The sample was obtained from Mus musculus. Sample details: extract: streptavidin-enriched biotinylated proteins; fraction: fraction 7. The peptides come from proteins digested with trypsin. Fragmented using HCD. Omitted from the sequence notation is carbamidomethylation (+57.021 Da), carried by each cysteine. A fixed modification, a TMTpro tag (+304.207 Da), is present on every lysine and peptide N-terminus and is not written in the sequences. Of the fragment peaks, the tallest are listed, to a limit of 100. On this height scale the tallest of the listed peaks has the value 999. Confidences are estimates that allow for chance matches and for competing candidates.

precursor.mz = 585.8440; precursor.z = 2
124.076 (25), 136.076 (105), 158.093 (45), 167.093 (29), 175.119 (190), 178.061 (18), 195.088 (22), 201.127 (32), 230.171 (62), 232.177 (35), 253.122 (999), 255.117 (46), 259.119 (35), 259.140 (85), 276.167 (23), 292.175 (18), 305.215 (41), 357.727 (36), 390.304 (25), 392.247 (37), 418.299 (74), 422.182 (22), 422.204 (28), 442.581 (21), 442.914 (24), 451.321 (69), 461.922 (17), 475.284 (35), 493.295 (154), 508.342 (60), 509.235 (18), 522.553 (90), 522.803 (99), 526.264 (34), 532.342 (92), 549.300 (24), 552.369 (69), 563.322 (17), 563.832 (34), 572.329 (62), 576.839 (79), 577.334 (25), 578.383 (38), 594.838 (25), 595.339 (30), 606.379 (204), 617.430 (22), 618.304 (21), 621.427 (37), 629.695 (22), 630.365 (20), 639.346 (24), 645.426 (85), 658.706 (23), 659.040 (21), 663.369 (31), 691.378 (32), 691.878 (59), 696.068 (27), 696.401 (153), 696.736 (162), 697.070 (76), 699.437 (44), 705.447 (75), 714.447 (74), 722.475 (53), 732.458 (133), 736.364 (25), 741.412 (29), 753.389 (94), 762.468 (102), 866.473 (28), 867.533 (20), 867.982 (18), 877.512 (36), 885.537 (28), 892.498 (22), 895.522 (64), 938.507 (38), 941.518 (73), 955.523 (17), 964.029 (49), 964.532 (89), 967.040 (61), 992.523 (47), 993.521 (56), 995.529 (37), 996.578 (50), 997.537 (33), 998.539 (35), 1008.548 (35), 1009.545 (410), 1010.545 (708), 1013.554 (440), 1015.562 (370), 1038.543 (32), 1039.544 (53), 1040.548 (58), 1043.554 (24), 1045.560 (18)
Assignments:
175.12,y1+
276.17,y2+
526.26,y4+
639.35,y5+
753.39,y6+
418.30,b1+
532.34,b2+
645.43,b3+
732.46,b4+
895.52,b5+
996.58,b6+
158.09,y1-NH3+
259.14,y2-NH3+
422.20,y3-NH3+
509.24,y4-NH3+
736.36,y6-NH3+
714.45,b4-H2O+
877.51,b5-H2O+
390.30,a1+
617.43,a3+
576.84,precursor-H2O++
577.33,precursor-NH3++
136.08,Y immonium
305.22,intact tag
First choice: LNISYTR (prob. 99%)
PTMs: only the fixed ones
Error: +0.5 ppm
Matched intensity: 19%
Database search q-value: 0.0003
Order taken from the database: none